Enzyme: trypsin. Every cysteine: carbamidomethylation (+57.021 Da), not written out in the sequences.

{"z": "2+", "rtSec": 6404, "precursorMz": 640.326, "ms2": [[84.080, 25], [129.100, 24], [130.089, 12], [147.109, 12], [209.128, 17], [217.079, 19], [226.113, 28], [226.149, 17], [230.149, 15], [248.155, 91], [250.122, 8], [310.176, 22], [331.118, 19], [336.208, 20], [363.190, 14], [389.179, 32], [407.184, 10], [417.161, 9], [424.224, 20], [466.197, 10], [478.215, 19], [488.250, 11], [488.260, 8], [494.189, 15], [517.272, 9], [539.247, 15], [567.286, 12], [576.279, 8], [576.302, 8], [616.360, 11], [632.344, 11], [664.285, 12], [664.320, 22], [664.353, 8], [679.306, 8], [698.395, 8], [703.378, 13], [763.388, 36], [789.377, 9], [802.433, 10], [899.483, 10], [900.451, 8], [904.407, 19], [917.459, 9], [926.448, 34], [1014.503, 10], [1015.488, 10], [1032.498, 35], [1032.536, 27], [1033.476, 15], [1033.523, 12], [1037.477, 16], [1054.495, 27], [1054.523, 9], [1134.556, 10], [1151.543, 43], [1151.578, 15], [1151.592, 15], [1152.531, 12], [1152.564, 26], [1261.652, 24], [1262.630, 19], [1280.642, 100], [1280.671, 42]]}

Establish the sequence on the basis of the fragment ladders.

The precursor ion (m/z 640.326, charge 2+) has a neutral mass of 1278.637 Da.

y series, read from the C-terminus, beginning at water plus a proton (19.018):
y ion 363.190: +344.172 = an unassigned stretch
y ion 478.215: +115.025 = D
y ion 664.320: +186.105 = tentatively S + V, order unknown
y ion 763.388: +99.068 = V
y ion 926.448: +163.060 = Y
y ion 1054.495: +128.047 = Q
y ion 1151.543: +97.048 = P
From the final y ion to the full peptide (MH+): 128.10 = K

Take a proton (1.007) as the start and read the b series from the N-terminus:
b ion 517.272: +516.265 = an unassigned stretch
b ion 703.378: +186.106 = tentatively S + V, order unknown
b ion 802.433: +99.055 = V
b ion 917.459: +115.026 = D
b ion 1032.498: +115.039 = D
From: last b ion; to: whole peptide (MH+ - H2O); difference: 229.14 = tentatively K + T, order unknown

Across the two ladders, b 703.378 to the complement of y 664.320: 87.05 = S

That gives KPQYVSVDD[229.14 Da]; these steps do not settle the rest.

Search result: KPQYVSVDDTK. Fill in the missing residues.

TK accounts for the 229.14 gap (calc. 229.143).
Its calculated mass is 1278.646 Da, and the precursor gives 1278.637.

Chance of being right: 99%
Ion assignments: 84.080 imm. K-NH3; 209.128 b2-NH3; 230.149 y2-H2O; 336.208 b3-H2O; 363.190 y3; 389.179 internal PQY; 417.161 internal SVDD; 478.215 y4; 488.250 internal PQYV; 517.272 b4; 567.286 b10²⁺; 576.279 y10²⁺; 664.320 y6; 703.378 b6; 763.388 y7; 802.433 b7; 900.451 b8-NH3; 917.459 b8; 926.448 y8; 1014.503 b9-H2O; 1015.488 b9-NH3; 1032.498 b9; 1037.477 y9-NH3; 1054.495 y9; 1151.543 y10